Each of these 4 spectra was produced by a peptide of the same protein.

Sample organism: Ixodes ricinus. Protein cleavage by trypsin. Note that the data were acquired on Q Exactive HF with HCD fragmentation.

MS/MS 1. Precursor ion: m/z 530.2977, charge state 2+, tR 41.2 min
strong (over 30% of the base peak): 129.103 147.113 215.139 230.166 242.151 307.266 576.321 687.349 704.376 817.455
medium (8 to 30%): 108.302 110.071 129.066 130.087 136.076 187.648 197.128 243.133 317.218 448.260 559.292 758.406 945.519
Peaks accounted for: {"129.103": "y1-H2O+", "130.087": "y1-NH3+", "147.113": "y1+", "215.139": "a2+", "242.151": "LQ internal", "243.133": "b2+", "317.218": "y3+", "448.260": "y4+", "559.292": "y5-NH3+", "576.321": "y5+", "687.349": "y6-NH3+", "704.376": "y6+", "817.455": "y7+"}
Top candidate: EILQQMGIK
Certainty: 99%

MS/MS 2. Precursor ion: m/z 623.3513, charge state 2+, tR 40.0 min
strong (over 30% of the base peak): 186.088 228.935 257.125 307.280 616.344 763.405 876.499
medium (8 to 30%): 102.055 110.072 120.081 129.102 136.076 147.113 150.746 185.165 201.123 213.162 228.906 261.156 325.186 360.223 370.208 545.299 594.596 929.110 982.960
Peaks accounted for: {"120.081": "imm F", "129.102": "y1-H2O+", "147.113": "y1+", "186.088": "b2+", "257.125": "b3+", "261.156": "y2+", "360.223": "y3+", "370.208": "b4+", "545.299": "y5+", "616.344": "y6+", "763.405": "y7+", "876.499": "y8+"}
Top candidate: ANAILFAGQVNK
Certainty: 99%

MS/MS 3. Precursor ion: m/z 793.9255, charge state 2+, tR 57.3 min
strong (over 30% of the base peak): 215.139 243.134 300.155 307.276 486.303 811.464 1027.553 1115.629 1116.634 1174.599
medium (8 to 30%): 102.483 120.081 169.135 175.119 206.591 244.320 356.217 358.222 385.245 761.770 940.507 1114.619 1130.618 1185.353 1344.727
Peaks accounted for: {"120.081": "imm F", "175.119": "y1+", "215.139": "a2+", "243.134": "b2+", "300.155": "b3+", "486.303": "y4+", "811.464": "y7+", "940.507": "y8+", "1027.553": "y9+", "1174.599": "y10+", "1344.727": "y12+"}
Top candidate: IEGLFSEPLDPLTR
Certainty: 99%

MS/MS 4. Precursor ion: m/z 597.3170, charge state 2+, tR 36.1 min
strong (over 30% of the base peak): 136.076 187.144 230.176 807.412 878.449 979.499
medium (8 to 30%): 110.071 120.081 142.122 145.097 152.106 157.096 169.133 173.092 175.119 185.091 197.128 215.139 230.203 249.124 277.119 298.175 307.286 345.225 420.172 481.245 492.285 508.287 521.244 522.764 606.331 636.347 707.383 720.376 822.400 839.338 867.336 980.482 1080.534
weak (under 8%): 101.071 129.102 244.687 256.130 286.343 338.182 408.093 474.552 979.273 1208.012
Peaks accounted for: {"120.081": "imm F", "145.097": "TA-CO internal", "173.092": "TA internal", "175.119": "y1+", "187.144": "a2+", "197.128": "b2-H2O+", "215.139": "b2+", "298.175": "b3-H2O+", "345.225": "y3+", "481.245": "y9-H2O++", "492.285": "y4+", "606.331": "y5+", "720.376": "y6+", "807.412": "y7+", "878.449": "y8+", "979.499": "y9+", "1080.534": "y10+"}
Top candidate: LTTASNNFGLR
Certainty: 99%

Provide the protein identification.
Putative blood meal-induced serine protease inhibitor (A0A147BWE2).

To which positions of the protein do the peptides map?
LTTASNNFGLR (22-32), IEGLFSEPLDPLTR (165-178), EILQQMGIK (300-308), ANAILFAGQVNK (380-391).

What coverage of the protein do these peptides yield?
That is 46 of 392 residues, so 12%.